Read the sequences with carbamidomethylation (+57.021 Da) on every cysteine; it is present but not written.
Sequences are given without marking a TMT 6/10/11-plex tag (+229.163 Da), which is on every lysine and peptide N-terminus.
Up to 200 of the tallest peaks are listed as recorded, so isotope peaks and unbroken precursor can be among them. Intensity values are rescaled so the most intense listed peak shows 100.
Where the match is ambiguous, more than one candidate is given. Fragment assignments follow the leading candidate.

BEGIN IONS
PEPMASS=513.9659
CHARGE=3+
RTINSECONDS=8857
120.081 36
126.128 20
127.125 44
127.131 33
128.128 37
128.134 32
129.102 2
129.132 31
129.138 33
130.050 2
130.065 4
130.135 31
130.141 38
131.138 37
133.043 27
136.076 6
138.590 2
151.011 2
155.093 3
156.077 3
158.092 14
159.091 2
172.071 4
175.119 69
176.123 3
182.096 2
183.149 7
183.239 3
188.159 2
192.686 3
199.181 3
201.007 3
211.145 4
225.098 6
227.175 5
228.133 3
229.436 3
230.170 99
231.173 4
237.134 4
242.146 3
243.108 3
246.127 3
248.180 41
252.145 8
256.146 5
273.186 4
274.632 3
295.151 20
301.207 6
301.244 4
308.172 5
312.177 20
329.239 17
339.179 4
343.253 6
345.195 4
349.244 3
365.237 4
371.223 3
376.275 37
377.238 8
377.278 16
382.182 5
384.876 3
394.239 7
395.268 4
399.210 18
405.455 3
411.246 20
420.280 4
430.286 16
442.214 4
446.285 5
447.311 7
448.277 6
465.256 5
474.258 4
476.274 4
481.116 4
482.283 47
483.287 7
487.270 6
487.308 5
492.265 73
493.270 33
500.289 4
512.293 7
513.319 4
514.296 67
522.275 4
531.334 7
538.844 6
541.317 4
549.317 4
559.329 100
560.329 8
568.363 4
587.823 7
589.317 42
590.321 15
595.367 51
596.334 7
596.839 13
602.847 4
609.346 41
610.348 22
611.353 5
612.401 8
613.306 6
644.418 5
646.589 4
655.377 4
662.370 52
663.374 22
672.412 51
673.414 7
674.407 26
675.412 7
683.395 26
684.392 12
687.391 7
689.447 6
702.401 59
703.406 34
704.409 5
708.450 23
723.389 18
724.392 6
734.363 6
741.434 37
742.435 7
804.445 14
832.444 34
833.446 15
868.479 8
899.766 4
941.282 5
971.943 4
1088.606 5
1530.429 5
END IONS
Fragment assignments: 559.329 b3, 230.170 intact tag, 175.119 y1, 595.367 y5, 672.412 b4, 482.283 y4, 127.125 reporter ion, 130.141 reporter ion, 128.128 reporter ion, 131.138 reporter ion, 832.444 b5, 127.131 reporter ion, 129.138 reporter ion, 128.134 reporter ion, 130.135 reporter ion, 129.132 reporter ion, 133.043 imm C(cam), 683.395 b10²⁺, 708.450 y6, 295.151 y2-NH3, 411.246 y3, 312.177 y2, 126.128 reporter ion, 329.239 b1, 430.286 b2, 833.446 b5 13C, 804.445 a5, 158.092 y1-NH3, 560.329 b3 13C, 868.479 y7, 531.334 a3, 483.287 y4 13C, 673.414 b4 13C, 465.256 y4-NH3, 308.172 int. AVH, 644.418 a4, 231.173 intact tag 13C, 541.317 b3-H2O, 500.289 int. LCLL, 301.244 a1, 176.123 y1 13C
Matches:
* VTELCLLAVHR: 99%
Elemental formula: C65[13C]4H119N18[15N]O18S | Calculated mass: 1538.8806 Da | Share of listed intensity explained: 50% | From protein: Three-prime repair exonuclease 1 (TREX1, Q9NSU2) | Residues: 31-41 | Order not fixed by the main ion series: none

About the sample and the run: The sample derives from Homo sapiens. Recorded for this sample: material: lung tissue; clinical group: never-smoker lung adenocarcinoma without EGFR or ALK alteration; extract: tryptic peptides, high-pH reversed-phase fraction, global proteome; fraction: 13. The peptides come from proteins digested with trypsin. The mass spectrometer used was Q Exactive, with HCD as the fragmentation method.